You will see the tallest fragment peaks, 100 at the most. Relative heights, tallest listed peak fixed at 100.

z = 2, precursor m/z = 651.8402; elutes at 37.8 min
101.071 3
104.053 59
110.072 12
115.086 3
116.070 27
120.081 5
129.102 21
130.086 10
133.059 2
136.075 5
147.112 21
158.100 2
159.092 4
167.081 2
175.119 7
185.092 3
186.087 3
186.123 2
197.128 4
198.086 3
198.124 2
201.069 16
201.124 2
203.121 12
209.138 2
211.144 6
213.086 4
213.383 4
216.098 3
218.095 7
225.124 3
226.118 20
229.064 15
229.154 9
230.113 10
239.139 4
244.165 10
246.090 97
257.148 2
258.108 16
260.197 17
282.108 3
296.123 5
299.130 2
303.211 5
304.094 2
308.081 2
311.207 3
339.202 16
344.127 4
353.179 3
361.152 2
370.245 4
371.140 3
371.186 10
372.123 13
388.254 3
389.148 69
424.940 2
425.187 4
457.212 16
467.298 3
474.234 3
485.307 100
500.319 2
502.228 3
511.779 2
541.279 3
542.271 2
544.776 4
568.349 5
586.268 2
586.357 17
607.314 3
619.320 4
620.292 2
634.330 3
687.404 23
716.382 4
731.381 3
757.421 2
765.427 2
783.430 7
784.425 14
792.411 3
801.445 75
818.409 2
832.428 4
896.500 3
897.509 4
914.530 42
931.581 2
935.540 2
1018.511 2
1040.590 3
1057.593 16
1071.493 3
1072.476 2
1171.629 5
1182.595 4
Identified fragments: Imm-Q at 101.071, Imm-M at 104.053, y1-H2O at 129.102, y1-NH3 at 130.086, y1 at 147.112, internal NT-H2O at 198.086, internal PQ-CO at 198.124, internal NT at 216.098, a2 at 218.095, internal PQ at 226.118, b2-NH3 at 229.064, internal E(+14.02)L-CO at 229.154, internal NE(+14.02)-CO at 230.113, internal E(+14.02)L-H2O at 239.139, b2 at 246.090, internal E(+14.02)L at 257.148, internal NE(+14.02) at 258.108, y2 at 260.197, internal PQI at 339.202, a3 at 361.152, y3-H2O at 370.245, b3-H2O at 371.140, b3-NH3 at 372.123, y3 at 388.254, b3 at 389.148, y4-H2O at 467.298, a4 at 474.234, y4 at 485.307, b4 at 502.228, y5-H2O at 568.349, y5 at 586.357, y6 at 687.404, y7-H2O at 783.430, y7-NH3 at 784.425, y7 at 801.445, y8-NH3 at 897.509, y8 at 914.530, y9 at 1057.593, y10 at 1171.629
Rank 1: MNE(+14.02)LNTTPQIK
Match probability: 0.90
Elemental formula: C55H95N15O19S
Calculated monoisotopic mass: 1301.6649 Da
Intensity explained: 73%
Bonds covered: 10 of 10
Measured neutral mass: 1301.666 Da
Stretches of unproven order: none

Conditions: The sample material stems from Maribacter sp. MAR_2009_72. The sample: strain: MAR_2009_72 (DSM 29384); material: cells; medium: HaHa_100V with 0.3 g/L casamino acids; treatment: galactose; dose: 2 g/L; time: harvest at OD600 0.25. Proteolysis was carried out with trypsin. These are HCD spectra acquired on Q Exactive HF.